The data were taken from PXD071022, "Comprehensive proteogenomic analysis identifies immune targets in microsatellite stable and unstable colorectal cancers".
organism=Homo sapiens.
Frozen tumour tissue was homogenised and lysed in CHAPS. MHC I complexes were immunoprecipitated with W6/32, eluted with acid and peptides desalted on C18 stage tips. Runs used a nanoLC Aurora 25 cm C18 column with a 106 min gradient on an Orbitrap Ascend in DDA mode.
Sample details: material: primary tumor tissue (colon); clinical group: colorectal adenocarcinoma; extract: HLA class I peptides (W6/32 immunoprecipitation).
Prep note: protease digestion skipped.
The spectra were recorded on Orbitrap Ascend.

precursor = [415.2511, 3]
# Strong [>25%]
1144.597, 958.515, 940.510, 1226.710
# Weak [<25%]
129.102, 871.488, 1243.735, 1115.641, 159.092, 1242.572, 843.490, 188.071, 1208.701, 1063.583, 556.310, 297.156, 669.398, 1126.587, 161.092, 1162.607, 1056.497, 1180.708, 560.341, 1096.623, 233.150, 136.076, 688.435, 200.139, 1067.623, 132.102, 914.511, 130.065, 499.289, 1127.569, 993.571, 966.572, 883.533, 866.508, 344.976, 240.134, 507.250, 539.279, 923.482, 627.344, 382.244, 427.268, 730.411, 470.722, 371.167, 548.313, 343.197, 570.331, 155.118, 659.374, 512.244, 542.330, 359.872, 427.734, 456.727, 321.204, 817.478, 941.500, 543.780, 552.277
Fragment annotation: y1+ = 132.102, y2+ = 233.150, y5+ = 560.341, y6+ = 688.435, y7+ = 817.478, y10+ = 1115.641, b2+ = 200.139, b4+ = 427.268, b5+ = 556.310, b8+ = 883.533, y3-H2O+ = 343.197, y5-H2O+ = 542.330, b3-NH3+ = 297.156, b5-NH3+ = 539.279, b8-NH3+ = 866.508, b10-NH3++ = 548.313, p+ = 1243.735
Leading candidate: KANLEKAKQTL [99%]
Modifications: none
Monoisotopic mass: 1242.7296 Da
Mass error: +1.5 ppm
Intensity explained: 18%
Cleavages seen: 8 of 10
Neutral mass: 1242.731 Da
Stretches of unproven order: N3-L4, A7-K8